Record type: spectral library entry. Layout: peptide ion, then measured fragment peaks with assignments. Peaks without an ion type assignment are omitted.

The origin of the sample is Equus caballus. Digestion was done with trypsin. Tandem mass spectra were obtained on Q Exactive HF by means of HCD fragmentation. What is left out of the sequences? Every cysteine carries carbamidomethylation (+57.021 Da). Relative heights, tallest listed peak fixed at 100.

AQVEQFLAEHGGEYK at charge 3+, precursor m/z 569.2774
183.076	45	b2-17
200.103	100	b2
299.172	7	b3
310.178	28	y2
345.666	8	y6^2+
357.177	17	internal QVE
496.241	11	y4
502.244	9	y9^2+
553.266	20	y5
575.782	12	y10^2+
630.808	15	y11-18^2+
631.297	25	y11-17^2+
639.811	10	y11^2+
690.319	29	y6
695.326	16	y12-18^2+
704.328	13	y12^2+
753.870	20	y13^2+
809.389	9	y14-17^2+
819.364	26	y7
890.398	49	y8
1003.484	36	y9
1150.551	30	y10
1278.615	8	y11
ID confidence: 99%